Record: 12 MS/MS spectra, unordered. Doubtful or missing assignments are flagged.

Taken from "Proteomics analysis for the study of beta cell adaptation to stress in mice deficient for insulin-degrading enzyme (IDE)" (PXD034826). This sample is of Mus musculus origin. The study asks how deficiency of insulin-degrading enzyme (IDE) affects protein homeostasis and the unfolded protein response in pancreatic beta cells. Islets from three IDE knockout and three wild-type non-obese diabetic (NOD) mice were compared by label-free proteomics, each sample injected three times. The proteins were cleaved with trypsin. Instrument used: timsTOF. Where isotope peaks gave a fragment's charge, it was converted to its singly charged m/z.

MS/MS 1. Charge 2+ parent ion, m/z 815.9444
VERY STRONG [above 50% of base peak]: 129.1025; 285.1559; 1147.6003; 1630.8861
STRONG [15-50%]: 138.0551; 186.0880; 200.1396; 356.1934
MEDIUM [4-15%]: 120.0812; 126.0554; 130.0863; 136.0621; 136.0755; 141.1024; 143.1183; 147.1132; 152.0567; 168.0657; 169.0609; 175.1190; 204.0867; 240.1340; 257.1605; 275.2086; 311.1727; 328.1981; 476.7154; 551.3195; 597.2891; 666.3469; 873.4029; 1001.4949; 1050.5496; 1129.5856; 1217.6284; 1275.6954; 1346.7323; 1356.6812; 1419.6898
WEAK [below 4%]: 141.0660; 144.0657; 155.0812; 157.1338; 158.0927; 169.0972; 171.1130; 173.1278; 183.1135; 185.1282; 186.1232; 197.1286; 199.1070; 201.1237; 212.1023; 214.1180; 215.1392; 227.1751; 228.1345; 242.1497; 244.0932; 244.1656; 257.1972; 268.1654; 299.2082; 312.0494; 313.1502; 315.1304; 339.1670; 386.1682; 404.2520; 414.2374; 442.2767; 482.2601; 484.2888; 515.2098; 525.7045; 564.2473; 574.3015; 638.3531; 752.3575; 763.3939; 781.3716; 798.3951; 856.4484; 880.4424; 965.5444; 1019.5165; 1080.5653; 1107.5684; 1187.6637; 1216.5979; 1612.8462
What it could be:
1. ANVAKPGLVDDFEKK (99%)
Matched intensity: 73%; Organism: Mus musculus; Precursor neutral mass: 1629.874 Da
Peak identities:
- 1147.6003: y10
- 1630.8861: parent
- 285.1559: b3
- 129.1025: y1-H2O
- 186.0880: b2
- 200.1396: int(AK)
- 356.1934: b4
- 275.2086: y2
- 1129.5856: y10-H2O
- 120.0812: Imm-F
- 147.1132: y1
- 257.1605: a3
- 551.3195: y4
- 1275.6954: y11
- 666.3469: y5
- 1356.6812: b13
- 1346.7323: y12
- 328.1981: a4
- 169.0609: b2-NH3
- 311.1727: b7-NH3++
- 1050.5496: y9
- 143.1183: int(VA-CO)
- 597.2891: int(PGLVDD)
- 130.0863: y1-NH3
- 781.3716: y6
- 339.1670: b4-NH3
- 482.2601: int(PGLVD)
- 1080.5653: b11
- 268.1654: int(PGL)
- 186.1232: int(NV-CO)
- 574.3015: y10++
- 880.4424: y7
- 299.2082: int(VAK)
- 158.0927: a2
- 257.1972: y2-H2O
- 214.1180: int(NV)
- 171.1130: int(VA)
- 404.2520: y3
- 155.0812: int(PG)
- 484.2888: b5
- 965.5444: b10

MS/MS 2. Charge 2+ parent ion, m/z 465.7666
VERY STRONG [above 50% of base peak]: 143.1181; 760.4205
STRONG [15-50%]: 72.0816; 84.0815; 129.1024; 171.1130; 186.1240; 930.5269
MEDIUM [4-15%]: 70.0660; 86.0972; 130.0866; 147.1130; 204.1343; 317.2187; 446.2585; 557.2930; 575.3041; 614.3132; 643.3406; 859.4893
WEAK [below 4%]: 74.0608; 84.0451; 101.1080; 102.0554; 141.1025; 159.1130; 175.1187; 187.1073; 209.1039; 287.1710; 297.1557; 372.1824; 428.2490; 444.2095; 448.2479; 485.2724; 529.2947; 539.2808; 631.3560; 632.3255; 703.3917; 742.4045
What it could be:
1. AVGKEELGK (99%)
Matched intensity: 92%; Organism: Mus musculus; Precursor neutral mass: 929.519 Da
Peak identities:
- 143.1181: a2
- 760.4205: y7
- 72.0816: Imm-V
- 129.1024: y1-H2O
- 84.0815: Imm-K-NH3
- 930.5269: parent
- 186.1240: y2-H2O
- 171.1130: b2
- 204.1343: y2
- 859.4893: y8
- 147.1130: y1
- 575.3041: y5
- 317.2187: y3
- 557.2930: y5-H2O
- 86.0972: Imm-L/I
- 130.0866: y1-NH3
- 446.2585: y4
- 614.3132: b6
- 84.0451: Imm-E-H2O
- 444.2095: int(GKEE)
- 102.0554: Imm-E
- 428.2490: y4-H2O
- 101.1080: Imm-K
- 742.4045: y7-H2O
- 187.1073: y2-NH3
- 485.2724: b5

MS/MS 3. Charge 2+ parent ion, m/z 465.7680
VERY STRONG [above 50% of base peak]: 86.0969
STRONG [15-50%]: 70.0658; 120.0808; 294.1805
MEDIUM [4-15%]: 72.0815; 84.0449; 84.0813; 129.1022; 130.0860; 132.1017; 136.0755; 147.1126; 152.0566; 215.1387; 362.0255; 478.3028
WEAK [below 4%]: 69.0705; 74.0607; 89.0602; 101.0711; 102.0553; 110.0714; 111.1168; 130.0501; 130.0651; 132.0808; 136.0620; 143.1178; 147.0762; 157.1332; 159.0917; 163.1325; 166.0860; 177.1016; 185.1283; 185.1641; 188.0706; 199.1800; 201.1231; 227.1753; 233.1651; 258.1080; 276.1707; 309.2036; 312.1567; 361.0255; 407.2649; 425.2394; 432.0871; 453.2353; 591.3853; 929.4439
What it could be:
1. (pyro)-QDILAIFK (99%)
Matched intensity: 63%; Organism: Mus musculus; Precursor neutral mass: 929.521 Da
Peak identities:
- 86.0969: Imm-L/I
- 120.0808: Imm-F
- 294.1805: y2
- 147.1126: y1
- 478.3028: y4
- 129.1022: y1-H2O
- 84.0813: Imm-K-NH3
- 84.0449: a1
- 130.0860: y1-NH3
- 591.3853: y5
- 453.2353: b4
- 407.2649: y3
- 185.1283: int(LA)
- 157.1332: int(LA-CO)
- 101.0711: Imm-Q
- 199.1800: int(IL-CO)
- 312.1567: a3
- 227.1753: int(IL)
- 425.2394: a4
- 276.1707: y2-H2O

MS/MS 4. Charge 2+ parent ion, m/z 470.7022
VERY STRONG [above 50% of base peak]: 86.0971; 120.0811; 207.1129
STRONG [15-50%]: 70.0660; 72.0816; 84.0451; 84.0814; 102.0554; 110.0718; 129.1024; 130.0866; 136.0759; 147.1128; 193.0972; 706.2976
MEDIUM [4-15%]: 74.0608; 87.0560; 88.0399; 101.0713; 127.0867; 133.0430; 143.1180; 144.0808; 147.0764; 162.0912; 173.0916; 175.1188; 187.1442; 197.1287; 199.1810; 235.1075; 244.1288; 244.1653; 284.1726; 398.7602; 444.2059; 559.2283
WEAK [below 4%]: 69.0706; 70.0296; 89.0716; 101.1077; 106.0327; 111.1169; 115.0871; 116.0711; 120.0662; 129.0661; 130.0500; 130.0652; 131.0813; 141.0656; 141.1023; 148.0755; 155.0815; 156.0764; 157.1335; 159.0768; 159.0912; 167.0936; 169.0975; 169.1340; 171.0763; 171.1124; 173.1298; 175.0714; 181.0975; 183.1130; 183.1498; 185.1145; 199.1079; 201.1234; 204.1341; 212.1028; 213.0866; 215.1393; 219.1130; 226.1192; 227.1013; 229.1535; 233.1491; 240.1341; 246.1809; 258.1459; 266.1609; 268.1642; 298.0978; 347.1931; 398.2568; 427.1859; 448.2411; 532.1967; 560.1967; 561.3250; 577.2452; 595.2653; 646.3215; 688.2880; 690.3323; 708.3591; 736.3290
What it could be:
1. SFFDC(cam)HK (99%)
Matched intensity: 42%; Organism: Mus musculus; Precursor neutral mass: 939.390 Da
Peak identities:
- 207.1129: a2
- 120.0811: Imm-F
- 129.1024: y1-H2O
- 84.0814: Imm-K-NH3
- 147.1128: y1
- 110.0718: Imm-H
- 706.2976: y5
- 130.0866: y1-NH3
- 235.1075: b2
- 559.2283: y4
- 284.1726: y2
- 444.2059: y3
- 88.0399: Imm-D
- 133.0430: Imm-C(cam)
- 266.1609: y2-H2O
- 688.2880: y5-H2O
- 101.1077: Imm-K
- 427.1859: y6++

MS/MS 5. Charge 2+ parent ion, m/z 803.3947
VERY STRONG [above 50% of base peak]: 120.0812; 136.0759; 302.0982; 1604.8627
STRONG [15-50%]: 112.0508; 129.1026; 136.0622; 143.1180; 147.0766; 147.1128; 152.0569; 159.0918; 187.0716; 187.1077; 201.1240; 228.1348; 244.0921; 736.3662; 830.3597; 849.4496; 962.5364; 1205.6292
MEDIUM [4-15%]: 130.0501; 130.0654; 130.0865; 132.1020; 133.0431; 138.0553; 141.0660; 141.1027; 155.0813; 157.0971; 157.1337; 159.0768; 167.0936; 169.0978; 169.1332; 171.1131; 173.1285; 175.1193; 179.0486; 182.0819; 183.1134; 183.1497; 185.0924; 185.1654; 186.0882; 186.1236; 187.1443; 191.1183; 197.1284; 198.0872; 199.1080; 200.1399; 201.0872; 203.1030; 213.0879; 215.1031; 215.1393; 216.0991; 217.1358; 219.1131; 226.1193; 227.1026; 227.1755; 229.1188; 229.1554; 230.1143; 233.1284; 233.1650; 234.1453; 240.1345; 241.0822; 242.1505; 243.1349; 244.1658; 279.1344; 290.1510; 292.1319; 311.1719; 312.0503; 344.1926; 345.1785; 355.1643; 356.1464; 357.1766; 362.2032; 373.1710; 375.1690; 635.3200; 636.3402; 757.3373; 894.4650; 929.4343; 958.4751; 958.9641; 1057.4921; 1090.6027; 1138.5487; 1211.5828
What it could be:
1. GEDVDQLITC(cam)IQSK (99%)
Matched intensity: 27%; Organism: Mus musculus; Precursor neutral mass: 1604.775 Da
Peak identities:
- 302.0982: b3
- 736.3662: y6
- 849.4496: y7
- 129.1026: y1-H2O
- 187.0716: b2
- 1205.6292: y10
- 147.1128: y1
- 962.5364: y8
- 159.0768: a2
- 635.3200: y5
- 362.2032: y3
- 357.1766: int(DQL)
- 234.1453: y2
- 133.0431: Imm-C(cam)
- 344.1926: y3-H2O
- 130.0865: y1-NH3
- 375.1690: int(ITC(cam))
- 345.1785: y3-NH3
- 757.3373: b7
- 1090.6027: y9

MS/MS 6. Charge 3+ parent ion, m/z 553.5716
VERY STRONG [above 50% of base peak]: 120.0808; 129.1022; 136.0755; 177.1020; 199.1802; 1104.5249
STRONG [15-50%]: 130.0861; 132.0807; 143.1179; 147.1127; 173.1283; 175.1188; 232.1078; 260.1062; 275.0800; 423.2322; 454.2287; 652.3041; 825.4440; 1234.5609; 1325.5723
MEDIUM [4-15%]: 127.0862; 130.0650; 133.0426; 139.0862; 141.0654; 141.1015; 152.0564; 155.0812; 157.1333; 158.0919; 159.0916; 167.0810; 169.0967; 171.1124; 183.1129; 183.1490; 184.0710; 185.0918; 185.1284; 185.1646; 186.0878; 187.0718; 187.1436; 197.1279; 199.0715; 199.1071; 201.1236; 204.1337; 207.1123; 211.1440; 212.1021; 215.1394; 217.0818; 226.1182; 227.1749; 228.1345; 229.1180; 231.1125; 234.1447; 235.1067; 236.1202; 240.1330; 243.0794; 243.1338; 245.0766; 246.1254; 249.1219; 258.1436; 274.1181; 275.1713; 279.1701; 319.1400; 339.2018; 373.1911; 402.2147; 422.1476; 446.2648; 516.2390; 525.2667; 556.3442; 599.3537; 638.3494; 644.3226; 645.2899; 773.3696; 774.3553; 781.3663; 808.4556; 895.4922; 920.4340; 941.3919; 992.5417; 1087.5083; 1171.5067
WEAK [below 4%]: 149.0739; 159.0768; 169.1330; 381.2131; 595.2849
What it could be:
1. GEPGDAGPPGDGGFSGER (60%)
Precursor neutral mass: 1657.693 Da
Peak identities:
- 120.0808: Imm-F
- 652.3041: y6
- 175.1188: y1
- 158.0919: y1-NH3
- 187.0718: b2
- 595.2849: y5
- 159.0768: a2

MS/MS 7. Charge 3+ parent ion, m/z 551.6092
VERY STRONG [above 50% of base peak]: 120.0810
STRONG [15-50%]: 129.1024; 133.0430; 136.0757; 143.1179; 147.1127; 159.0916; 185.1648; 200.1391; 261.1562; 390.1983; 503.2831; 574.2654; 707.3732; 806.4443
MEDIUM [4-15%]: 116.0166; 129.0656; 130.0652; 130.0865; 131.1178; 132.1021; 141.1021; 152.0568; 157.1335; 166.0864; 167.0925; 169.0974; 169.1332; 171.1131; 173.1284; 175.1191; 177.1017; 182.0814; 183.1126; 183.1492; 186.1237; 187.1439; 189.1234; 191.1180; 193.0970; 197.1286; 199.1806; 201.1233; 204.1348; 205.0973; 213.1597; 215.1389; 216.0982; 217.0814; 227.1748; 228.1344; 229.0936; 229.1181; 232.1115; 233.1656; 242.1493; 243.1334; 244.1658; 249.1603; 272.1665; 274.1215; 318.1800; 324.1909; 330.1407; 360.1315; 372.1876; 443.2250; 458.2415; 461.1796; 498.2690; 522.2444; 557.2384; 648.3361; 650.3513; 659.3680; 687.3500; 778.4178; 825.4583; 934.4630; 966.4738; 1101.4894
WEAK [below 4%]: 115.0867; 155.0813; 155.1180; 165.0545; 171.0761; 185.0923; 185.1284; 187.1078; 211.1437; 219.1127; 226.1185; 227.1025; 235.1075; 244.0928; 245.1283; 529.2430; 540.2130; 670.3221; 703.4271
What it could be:
1. ITNNMIC(cam)VGFLEGGK (99%)
Matched intensity: 48%; Precursor neutral mass: 1651.806 Da
Peak identities:
- 120.0810: Imm-F
- 707.3732: y7
- 129.1024: y1-H2O
- 261.1562: y3
- 133.0430: Imm-C(cam)
- 574.2654: b5
- 147.1127: y1
- 806.4443: y8
- 503.2831: y5
- 390.1983: y4
- 966.4738: y9
- 443.2250: b4
- 215.1389: b2
- 650.3513: y6
- 130.0865: y1-NH3
- 187.1439: a2
- 204.1348: y2
- 372.1876: y4-H2O
- 557.2384: b5-NH3
- 197.1286: b2-H2O
- 186.1237: y2-H2O
- 461.1796: int(TNNM)
- 360.1315: int(NNM)
- 318.1800: int(GFL)
- 687.3500: b6
- 330.1407: int(TNN)
- 244.0928: int(EGG)
- 670.3221: b6-NH3
- 187.1078: y2-NH3

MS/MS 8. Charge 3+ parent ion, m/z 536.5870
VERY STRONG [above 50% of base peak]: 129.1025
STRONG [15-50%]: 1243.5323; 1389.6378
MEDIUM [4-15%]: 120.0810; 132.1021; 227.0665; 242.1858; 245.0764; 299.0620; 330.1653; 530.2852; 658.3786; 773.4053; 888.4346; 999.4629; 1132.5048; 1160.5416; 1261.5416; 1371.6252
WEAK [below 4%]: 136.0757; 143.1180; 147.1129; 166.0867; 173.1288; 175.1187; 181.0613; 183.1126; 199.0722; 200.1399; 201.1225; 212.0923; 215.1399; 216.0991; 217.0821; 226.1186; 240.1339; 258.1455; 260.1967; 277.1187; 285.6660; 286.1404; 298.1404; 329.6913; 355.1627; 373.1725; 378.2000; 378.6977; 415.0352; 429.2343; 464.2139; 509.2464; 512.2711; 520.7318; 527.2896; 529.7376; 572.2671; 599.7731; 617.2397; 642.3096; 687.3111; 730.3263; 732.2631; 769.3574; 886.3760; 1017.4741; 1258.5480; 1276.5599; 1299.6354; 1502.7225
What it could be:
1. EKDSLSDLEEWEK (90%)
Matched intensity: 35%; Organism: Mus musculus; Precursor neutral mass: 1606.739 Da
Peak identities:
- 129.1025: y1-H2O
- 999.4629: b9-H2O
- 888.4346: b8
- 240.1339: b2-H2O
- 1017.4741: b9
- 258.1455: b2
- 147.1129: y1
- 509.2464: b9++
- 642.3096: b6-H2O
- 373.1725: b3
- 355.1627: b3-H2O

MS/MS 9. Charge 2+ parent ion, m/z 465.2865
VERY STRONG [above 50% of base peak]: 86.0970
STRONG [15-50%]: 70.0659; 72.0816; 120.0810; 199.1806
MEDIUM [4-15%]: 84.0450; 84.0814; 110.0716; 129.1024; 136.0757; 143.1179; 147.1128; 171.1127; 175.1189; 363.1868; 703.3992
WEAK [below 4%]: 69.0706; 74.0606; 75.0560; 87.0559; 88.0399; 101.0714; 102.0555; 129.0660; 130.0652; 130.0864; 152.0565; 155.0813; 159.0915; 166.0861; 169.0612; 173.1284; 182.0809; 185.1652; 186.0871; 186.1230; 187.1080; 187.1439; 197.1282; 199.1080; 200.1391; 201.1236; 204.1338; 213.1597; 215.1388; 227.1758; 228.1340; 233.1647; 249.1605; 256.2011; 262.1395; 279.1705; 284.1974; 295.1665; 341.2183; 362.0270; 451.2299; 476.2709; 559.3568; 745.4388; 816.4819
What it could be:
1. IINLLTDK (99%)
Matched intensity: 53%; Organism: Mus musculus; Precursor neutral mass: 928.558 Da
Peak identities:
- 86.0970: Imm-L/I
- 199.1806: a2
- 84.0814: Imm-K-NH3
- 129.1024: y1-H2O
- 703.3992: y6
- 147.1128: y1
- 363.1868: y3
- 130.0864: y1-NH3
- 341.2183: b3
- 227.1758: b2
- 228.1340: int(IN)
- 74.0606: Imm-T
- 816.4819: y7
- 200.1391: int(IN-CO)
- 476.2709: y4
- 87.0559: Imm-N
- 88.0399: Imm-D
- 215.1388: int(LT)
- 197.1282: int(LT-H2O)
- 187.1439: int(LT-CO)
- 262.1395: y2

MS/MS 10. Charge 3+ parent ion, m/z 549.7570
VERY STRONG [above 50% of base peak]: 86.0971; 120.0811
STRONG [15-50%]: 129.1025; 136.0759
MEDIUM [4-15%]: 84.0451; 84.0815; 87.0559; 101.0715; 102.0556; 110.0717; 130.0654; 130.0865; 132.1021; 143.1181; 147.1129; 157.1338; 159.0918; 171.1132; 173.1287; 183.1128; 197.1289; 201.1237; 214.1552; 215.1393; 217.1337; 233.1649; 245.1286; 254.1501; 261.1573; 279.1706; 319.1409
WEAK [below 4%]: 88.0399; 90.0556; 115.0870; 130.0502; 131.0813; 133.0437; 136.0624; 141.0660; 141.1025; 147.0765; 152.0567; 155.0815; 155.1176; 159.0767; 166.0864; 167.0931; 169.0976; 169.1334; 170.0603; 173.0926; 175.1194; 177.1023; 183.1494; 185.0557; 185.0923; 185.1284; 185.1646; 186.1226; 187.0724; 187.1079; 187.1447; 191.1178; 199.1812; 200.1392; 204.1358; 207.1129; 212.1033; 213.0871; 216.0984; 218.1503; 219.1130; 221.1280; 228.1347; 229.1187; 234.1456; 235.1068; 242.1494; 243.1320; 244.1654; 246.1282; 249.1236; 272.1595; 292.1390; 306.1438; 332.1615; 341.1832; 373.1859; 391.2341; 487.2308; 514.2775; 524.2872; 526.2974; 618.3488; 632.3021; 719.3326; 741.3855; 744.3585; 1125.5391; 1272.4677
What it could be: none found
Precursor neutral mass: 1646.249 Da

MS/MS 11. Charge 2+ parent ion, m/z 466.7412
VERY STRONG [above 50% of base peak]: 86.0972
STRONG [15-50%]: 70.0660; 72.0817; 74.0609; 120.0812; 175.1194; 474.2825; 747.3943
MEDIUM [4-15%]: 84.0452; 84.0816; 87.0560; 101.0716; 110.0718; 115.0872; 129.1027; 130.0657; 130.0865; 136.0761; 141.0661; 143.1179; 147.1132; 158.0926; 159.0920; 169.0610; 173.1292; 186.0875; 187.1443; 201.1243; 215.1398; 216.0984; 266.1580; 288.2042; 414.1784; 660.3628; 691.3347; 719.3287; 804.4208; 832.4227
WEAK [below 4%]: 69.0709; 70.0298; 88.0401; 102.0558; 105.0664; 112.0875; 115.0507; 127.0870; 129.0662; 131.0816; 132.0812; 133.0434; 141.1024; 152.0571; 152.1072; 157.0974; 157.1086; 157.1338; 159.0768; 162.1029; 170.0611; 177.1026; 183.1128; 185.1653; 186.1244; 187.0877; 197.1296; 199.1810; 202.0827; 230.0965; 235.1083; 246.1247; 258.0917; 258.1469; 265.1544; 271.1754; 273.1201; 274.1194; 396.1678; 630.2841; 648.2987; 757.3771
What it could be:
1. ANSWWLR (80%)
Precursor neutral mass: 931.468 Da
Peak identities:
- 86.0972: Imm-L/I
- 474.2825: y3
- 175.1194: y1
- 747.3943: y5
- 159.0920: Imm-W
- 186.0875: b2
- 169.0610: b2-NH3
- 288.2042: y2
- 87.0560: Imm-N
- 660.3628: y4
- 158.0926: a2
- 112.0875: Imm-R-NH3
- 271.1754: y2-NH3
- 273.1201: b3
- 157.1086: y1-H2O

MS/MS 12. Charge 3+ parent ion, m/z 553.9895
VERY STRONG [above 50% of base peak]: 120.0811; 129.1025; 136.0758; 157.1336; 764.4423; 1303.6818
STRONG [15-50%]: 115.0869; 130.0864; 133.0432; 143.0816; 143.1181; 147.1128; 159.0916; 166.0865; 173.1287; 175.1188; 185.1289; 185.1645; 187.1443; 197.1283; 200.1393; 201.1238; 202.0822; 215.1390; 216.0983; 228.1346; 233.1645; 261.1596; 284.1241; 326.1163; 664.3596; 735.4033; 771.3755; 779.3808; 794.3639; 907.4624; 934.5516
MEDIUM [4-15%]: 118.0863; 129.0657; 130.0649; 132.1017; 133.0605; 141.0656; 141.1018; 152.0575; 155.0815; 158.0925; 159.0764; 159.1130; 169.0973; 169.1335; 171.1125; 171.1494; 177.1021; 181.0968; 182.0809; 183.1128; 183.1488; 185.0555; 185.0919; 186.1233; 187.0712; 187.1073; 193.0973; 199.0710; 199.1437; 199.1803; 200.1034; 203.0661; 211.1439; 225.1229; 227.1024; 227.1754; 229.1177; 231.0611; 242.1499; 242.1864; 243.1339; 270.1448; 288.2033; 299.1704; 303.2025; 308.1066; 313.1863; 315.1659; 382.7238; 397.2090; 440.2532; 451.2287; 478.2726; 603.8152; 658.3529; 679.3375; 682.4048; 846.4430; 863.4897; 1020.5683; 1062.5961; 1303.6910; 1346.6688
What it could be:
1. ALQSVVQAVPLHELR (85%)
Matched intensity: 14%; Organism: Mus musculus; Precursor neutral mass: 1658.947 Da
Peak identities:
- 764.4423: y6
- 157.1336: a2
- 175.1188: y1
- 934.5516: y8
- 185.1289: b2
- 382.7238: y6++
- 288.2033: y2
- 313.1863: b3
- 158.0925: y1-NH3
- 1062.5961: y9